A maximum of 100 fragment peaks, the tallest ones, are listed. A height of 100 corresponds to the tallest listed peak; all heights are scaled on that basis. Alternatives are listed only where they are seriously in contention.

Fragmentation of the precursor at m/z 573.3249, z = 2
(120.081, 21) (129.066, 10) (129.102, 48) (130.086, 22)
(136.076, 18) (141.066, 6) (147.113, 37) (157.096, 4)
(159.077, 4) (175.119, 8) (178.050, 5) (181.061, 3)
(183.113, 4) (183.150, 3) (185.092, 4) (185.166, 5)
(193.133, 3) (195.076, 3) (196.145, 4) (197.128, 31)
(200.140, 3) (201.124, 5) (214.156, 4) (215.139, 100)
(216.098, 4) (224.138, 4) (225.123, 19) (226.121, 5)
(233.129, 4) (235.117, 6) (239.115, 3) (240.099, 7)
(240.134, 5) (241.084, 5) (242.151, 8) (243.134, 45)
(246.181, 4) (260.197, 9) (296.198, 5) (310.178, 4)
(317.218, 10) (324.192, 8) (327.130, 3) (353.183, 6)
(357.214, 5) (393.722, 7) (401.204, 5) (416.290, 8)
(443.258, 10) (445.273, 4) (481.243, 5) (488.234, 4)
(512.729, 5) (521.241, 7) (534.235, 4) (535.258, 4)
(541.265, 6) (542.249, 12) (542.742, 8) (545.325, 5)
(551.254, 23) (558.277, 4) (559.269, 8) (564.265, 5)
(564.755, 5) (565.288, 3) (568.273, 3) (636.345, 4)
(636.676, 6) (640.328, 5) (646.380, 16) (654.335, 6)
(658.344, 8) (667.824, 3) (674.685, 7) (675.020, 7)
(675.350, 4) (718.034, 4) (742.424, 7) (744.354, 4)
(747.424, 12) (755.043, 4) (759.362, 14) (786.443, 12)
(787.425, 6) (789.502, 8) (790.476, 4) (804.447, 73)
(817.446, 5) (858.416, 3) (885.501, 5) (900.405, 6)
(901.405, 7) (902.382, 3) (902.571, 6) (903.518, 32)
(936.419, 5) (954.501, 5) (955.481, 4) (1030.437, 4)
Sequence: ELVGTTEVAVK
Est. probability: 99%
Monoisotopic mass: 1144.6340 Da
Mass error: +1.1 ppm
Matched intensity: 52%
Backbone bonds with an ion: 9 of 10
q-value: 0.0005
Measured neutral mass: 1144.635 Da
Order taken from the database: E1-L2
Annotation: 215.139 (a(2)); 804.447 (y(8)); 129.102 (y(1)-H2O); 243.134 (b(2)); 147.113 (y(1)); 903.518 (y(9)); 130.086 (y(1)-NH3); 225.123 (b(2)-H2O); 646.380 (y(6)); 747.424 (y(7)); 786.443 (y(8)-H2O); 317.218 (y(3)); 443.258 (y(9)-H2O++); 324.192 (b(3)-H2O); 416.290 (y(4)); 393.722 (y(8)-H2O++); 141.066 (int(GT-H2O)); 787.425 (y(8)-NH3); 885.501 (y(9)-H2O); 401.204 (int(TEVA)); 545.325 (y(5)); 246.181 (y(2)); 159.077 (int(GT)); 157.096 (int(VG))

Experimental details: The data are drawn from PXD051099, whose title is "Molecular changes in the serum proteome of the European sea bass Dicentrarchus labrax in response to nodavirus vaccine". Derived from Dicentrarchus labrax. The sample: material: blood serum. Peptides were produced with trypsin as the protease. Instrument of acquisition: Orbitrap Exploris 480.